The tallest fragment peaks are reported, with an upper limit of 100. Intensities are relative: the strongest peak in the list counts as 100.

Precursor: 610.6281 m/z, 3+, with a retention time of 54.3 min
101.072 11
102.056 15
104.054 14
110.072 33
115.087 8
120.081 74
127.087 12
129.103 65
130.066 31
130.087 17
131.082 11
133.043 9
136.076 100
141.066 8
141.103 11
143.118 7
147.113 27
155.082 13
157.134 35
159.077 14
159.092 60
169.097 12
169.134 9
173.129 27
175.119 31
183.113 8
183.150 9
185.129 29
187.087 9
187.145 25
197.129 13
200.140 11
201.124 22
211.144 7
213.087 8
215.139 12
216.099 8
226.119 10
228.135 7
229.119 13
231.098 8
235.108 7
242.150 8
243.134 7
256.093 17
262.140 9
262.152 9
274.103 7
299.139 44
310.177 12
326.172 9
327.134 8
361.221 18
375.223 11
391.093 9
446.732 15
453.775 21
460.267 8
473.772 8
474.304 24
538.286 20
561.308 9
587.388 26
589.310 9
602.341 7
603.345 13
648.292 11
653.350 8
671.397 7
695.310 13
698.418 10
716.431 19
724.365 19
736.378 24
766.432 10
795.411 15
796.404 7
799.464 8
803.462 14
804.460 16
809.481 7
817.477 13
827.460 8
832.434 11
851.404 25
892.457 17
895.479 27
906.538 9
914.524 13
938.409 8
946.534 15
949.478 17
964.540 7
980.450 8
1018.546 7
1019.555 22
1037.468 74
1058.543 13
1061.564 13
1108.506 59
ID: IGHDNTGWGPAWYLDK
Estimated confidence: 0.99
Modifications: none | Formula: C85H116N22O24 | Monoisotopic mass: 1828.8533 Da | Precursor mass error: +5.0 ppm | Intensity explained: 27% | Bonds covered: 9 of 15 | Measured neutral mass: 1828.862 Da | Order not fixed by the main ion series: I1-G7
Ions assigned: 147.11 = y1, 262.14 = y2, 375.22 = y3, 538.29 = y4, 724.37 = y5, 795.41 = y6, 892.46 = y7, 446.73 = y7++, 949.48 = y8, 695.31 = b7, 938.41 = b9, 129.10 = y1-H2O, 130.09 = y1-NH3, 143.12 = a2, 226.12 = internal GPA, 110.07 = immonium H, 136.08 = immonium Y, 159.09 = immonium W

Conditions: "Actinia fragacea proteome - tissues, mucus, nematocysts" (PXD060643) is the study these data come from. The sample material stems from Actinia fragacea. Sample conditions: extract: SDT buffer protein extract, trypsin digest. Enzyme used for proteolysis: trypsin. Acquired on Q Exactive HF with HCD.